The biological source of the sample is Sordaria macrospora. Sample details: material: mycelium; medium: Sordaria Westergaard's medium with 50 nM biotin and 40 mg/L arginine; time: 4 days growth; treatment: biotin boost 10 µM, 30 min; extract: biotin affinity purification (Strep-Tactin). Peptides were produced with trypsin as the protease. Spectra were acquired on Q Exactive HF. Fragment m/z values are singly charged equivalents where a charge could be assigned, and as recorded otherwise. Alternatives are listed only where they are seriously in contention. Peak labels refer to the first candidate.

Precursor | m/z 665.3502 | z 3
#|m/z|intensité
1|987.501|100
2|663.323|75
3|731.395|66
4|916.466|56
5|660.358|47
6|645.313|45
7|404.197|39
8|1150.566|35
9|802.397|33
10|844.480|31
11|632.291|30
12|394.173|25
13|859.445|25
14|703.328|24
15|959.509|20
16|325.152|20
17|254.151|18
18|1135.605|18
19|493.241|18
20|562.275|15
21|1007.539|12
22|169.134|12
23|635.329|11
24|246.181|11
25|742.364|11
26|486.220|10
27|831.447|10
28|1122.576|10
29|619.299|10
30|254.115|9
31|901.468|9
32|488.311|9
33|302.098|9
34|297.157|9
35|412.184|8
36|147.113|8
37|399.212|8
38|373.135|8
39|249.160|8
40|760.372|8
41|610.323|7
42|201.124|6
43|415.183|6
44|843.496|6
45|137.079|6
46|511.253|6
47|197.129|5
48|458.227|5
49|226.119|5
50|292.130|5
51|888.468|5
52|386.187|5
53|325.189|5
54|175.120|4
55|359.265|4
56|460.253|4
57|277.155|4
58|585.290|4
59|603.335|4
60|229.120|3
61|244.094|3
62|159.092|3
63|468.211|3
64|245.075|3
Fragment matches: 147.113 y1, 169.134 int PV-CO, 197.129 int PV, 244.094 int AGD, 245.075 int DE, 246.181 y2, 249.160 int YL-CO, 254.151 int PVG, 277.155 int YL, 292.130 int QY, 302.098 int GDE, 325.189 int PVGA, 359.265 y3, 373.135 int AGDE, 399.212 b3, 415.183 int GDEI, 488.311 y4, 562.275 b4, 603.335 y5, 635.329 a5, 645.313 b5-H2O, 660.358 y6, 663.323 b5, 731.395 y7, 742.364 b6-H2O, 760.372 b6, 831.447 a7, 844.480 y8, 859.445 b7, 888.468 a8, 916.466 b8, 959.509 a9, 987.501 b9, 1007.539 y9, 1122.576 a10, 1135.605 y11, 1150.566 b10
Candidate sequences:
- [Carbamidomethyl]-RGQYTPVGAYLAGDEIVK - 70%
- something else - 30%
Neutral mass: 1993.029 Da